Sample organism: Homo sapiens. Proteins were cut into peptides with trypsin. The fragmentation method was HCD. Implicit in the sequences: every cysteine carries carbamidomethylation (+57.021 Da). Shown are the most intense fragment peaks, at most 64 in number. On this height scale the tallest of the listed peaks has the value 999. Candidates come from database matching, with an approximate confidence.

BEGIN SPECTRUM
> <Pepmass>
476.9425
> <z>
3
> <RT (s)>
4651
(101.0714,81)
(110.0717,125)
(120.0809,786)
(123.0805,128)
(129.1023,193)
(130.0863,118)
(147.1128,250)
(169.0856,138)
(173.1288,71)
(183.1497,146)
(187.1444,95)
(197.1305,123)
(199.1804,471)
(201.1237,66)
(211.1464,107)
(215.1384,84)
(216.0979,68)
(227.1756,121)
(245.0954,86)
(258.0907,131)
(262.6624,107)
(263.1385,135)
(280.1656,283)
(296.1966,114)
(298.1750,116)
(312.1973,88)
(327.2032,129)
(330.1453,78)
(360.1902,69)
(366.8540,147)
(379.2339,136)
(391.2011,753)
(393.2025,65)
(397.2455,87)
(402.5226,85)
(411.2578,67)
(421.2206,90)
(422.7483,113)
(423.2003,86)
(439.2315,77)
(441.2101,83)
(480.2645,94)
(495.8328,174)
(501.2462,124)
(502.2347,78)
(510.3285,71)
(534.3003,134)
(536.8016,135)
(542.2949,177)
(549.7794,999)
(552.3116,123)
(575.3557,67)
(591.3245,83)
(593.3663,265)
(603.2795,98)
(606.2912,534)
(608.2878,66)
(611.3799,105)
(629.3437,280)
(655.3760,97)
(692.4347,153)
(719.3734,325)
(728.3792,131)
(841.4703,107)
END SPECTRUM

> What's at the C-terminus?
Lysine [K].

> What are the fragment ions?
imm. Q 101.0714; y1-H2O 129.1023; y1-NH3 130.0863; y1 147.1128; a2 187.1444; b2-H2O 197.1305; b2 215.1384; TVP-H2O internal 280.1656; b3-H2O 296.1966; TVP internal 298.1750; y3-CH4SO 327.2032; y6++ 360.1902; y3 391.2011; VPLS internal 397.2455; b4 411.2578; y4-H2O 501.2462; y4-NH3 502.2347; PLSVI internal 510.3285; y5-CH4SO 542.2949; b6-H2O 593.3663; y5 606.2912; b6 611.3799; y6-CH4SO 655.3760; b7-H2O 692.4347; y6 719.3734; y8-CH4SO 841.4703

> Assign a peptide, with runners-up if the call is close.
{"ITVPLSVISQPM[Oxidation]K": "confident"}

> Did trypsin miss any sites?
None present.

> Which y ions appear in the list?
y1, y3, y5 and y6.

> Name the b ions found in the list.
b2, b4 and b6.

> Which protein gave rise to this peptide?
Nuclear factor related to kappa-B-binding protein (NFRKB, Q6P4R8), residues 1184 to 1196.